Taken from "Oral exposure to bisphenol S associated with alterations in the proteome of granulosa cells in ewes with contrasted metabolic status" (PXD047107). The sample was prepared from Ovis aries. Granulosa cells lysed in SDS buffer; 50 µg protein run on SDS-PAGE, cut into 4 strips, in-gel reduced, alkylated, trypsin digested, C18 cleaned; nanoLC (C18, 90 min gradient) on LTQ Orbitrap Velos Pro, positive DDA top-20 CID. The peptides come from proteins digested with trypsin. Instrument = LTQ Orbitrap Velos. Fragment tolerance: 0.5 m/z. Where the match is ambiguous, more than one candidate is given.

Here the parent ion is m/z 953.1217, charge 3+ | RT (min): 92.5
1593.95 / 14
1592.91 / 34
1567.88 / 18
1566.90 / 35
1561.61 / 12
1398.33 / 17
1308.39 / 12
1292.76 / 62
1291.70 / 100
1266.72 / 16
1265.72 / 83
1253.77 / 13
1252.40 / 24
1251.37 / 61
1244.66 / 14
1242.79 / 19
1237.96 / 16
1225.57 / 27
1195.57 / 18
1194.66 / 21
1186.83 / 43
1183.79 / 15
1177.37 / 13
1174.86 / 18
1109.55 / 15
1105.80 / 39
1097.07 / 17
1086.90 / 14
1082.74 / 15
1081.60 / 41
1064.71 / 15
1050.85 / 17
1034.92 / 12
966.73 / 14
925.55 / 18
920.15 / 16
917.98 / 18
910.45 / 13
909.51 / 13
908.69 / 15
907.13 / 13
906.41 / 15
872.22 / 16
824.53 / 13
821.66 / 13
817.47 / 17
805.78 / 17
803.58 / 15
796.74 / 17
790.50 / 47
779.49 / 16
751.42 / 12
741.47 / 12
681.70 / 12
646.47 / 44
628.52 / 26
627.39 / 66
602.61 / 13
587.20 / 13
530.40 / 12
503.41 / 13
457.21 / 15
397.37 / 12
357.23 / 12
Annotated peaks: nothing assigned
Peptide: unidentified